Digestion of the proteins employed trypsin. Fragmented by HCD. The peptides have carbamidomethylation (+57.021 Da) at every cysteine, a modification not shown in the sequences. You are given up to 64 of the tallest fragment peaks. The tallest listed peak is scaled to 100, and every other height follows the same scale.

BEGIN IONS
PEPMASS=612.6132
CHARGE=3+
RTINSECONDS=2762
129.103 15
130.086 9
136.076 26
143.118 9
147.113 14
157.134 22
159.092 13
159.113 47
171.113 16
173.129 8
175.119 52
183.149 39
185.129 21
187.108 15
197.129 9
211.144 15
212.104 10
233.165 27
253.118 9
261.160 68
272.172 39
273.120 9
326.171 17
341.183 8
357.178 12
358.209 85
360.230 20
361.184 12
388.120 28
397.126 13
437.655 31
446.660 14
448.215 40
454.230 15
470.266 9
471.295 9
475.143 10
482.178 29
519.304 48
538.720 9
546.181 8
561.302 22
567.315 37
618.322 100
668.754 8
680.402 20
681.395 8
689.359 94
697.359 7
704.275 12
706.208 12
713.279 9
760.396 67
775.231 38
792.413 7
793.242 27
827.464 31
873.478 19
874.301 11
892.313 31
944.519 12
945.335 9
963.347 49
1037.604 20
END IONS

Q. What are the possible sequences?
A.
1. CPGCCASVALAAGLSADR, 98%

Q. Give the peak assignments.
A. y6 = 618.322 | y7 = 689.359 | y8 = 760.396 | y1 = 175.119 | b9 = 963.347 | y4 = 448.215 | b7-H2O = 775.231 | b8 = 892.313 | b7 = 793.242 | y5 = 561.302 | y9 = 873.478 | b6 = 706.208 | y10 = 944.519 | y3 = 361.184 | b8-H2O = 874.301 | b4 = 475.143 | y2-NH3 = 273.120 | b9-H2O = 945.335 | internal-PGCCA = 546.181

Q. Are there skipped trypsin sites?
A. No missed sites.